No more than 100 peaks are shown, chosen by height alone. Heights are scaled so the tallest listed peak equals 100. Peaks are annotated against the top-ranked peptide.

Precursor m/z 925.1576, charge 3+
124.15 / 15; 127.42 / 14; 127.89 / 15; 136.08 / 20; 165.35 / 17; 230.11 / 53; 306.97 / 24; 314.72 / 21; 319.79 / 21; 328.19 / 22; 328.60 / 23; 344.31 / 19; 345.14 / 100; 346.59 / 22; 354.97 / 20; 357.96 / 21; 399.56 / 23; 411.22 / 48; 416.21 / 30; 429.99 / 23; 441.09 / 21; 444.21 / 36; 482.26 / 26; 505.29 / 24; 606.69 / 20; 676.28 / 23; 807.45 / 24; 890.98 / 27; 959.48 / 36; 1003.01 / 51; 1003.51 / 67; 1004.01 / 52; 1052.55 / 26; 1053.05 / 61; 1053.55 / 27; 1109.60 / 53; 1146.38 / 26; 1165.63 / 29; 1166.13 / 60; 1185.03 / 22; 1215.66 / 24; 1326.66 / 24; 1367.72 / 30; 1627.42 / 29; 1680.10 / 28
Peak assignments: 411.22 = y(3), 482.26 = y(4), 1367.72 = y(12), 1003.01 = y(17) 2+, 1052.55 = y(18) 2+, 1165.63 = y(20) 2+, 230.11 = b(2), 345.14 = b(3), 444.21 = b(4), 416.21 = a(4), 328.19 = internal DVL, 136.08 = immonium Y, 1003.51 = y(17) 2+ M+1, 1004.01 = y(17) 2+ M+2, 1053.05 = y(18) 2+ M+1, 1053.55 = y(18) 2+ M+2, 1166.13 = y(20) 2+ M+1
Plausible peptides:
1. TQDVLLVAQYQFDFGLRPSIAYTK 0.90
PTMs: none | Share of listed intensity explained: 53% | Bond coverage: 8 of 23 | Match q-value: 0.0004 | Source protein: Outer membrane porin F (ompF, P02931) | Protein positions: 276-299 | Organism: Escherichia coli | Observed mass: 2772.451 Da | Order taken from the database: T1-Q2, A8-F12, D13-I20, Y22-K24

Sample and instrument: Sample: Escherichia coli. Conditions of this sample: run type: fraction series; strain: K12; material: cells; treatment: photo-leucine labelling and in-cell UV crosslinking; dose: 0.75 mM photo-leucine; time: 22 h growth; medium: M9 minimal medium with 0.2% glucose; extract: membrane fraction, crosslinked peptides enriched by SCX and SEC; fraction: SCX20_SEC10. Peptides were produced with trypsin as the protease. Data acquired on Orbitrap Fusion Lumos.